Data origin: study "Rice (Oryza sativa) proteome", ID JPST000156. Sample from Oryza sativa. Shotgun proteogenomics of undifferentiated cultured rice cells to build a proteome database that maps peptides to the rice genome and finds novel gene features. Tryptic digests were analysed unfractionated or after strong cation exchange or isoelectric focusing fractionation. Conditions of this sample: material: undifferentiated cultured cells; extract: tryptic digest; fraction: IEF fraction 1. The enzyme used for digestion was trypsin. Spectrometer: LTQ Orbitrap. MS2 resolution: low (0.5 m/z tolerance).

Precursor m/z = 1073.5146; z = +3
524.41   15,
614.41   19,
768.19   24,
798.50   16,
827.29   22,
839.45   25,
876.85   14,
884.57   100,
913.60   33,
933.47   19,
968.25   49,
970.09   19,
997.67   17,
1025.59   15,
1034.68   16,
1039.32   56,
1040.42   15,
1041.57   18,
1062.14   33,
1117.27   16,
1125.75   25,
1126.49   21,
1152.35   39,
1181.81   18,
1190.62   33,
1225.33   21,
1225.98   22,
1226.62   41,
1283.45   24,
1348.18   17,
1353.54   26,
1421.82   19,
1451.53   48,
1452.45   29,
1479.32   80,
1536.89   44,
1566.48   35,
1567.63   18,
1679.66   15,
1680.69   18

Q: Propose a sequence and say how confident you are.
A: KKIEDAIDQAIQWLDGNQLAEADEFDDK
Est. probability: 99%

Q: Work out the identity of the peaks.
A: b5 614.41, y6 768.19, b7 798.50, b14++ 827.29, y7 839.45, b15++ 884.57, y16++ 933.47, y8 968.25, b17++ 970.09, y17++ 997.67, y9 1039.32, y9 isotope 1040.42, b9 1041.57, b20-H2O++ 1117.27, b20++ 1125.75, y10 1152.35, b21++ 1190.62, b22++ 1226.62, b23++ 1283.45, b24++ 1348.18, b12 1353.54, b25++ 1421.82, y13 1451.53, y13 isotope 1452.45, b26++ 1479.32, b27++ 1536.89, y14 1566.48, y14 isotope 1567.63, y15 1679.66, y15 isotope 1680.69

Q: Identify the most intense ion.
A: m/z 884.57 corresponds to b15++, i.e. the first 15 residues (KKIEDAIDQAIQWLD), charge 2+.